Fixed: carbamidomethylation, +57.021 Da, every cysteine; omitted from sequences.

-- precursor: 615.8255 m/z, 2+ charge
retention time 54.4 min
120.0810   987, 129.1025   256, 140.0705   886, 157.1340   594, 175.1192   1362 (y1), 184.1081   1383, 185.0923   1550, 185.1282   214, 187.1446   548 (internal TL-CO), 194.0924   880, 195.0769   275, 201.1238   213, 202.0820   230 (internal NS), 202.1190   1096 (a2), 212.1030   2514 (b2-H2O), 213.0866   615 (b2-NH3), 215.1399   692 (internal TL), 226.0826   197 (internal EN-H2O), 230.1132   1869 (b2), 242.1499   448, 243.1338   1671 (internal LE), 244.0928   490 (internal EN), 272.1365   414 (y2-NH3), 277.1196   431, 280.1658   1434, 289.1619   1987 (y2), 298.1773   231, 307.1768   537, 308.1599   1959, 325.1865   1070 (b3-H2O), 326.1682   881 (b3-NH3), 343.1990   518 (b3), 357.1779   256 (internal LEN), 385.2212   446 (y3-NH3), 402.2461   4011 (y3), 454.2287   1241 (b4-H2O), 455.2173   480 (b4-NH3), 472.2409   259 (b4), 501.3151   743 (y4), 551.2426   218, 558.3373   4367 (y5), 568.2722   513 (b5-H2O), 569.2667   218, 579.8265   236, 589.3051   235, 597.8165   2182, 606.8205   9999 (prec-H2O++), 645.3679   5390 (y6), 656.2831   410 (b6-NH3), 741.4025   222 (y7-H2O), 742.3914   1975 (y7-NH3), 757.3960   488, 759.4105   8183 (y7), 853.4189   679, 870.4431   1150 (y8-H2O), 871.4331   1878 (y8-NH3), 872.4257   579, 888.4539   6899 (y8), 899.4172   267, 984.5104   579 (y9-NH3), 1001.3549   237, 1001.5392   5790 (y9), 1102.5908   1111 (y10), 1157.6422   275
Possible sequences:
  QTLENSGVLNR: 99%
Molecular formula: C50H87N17O19
Bond coverage: 10 of 10
Source protein: Centrosomal protein 43 (CEP43, O95684)
Residues: 22-32
Species: Homo sapiens
Observed mass: 1229.636 Da

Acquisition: This one is from Homo sapiens. Dissociation method: HCD.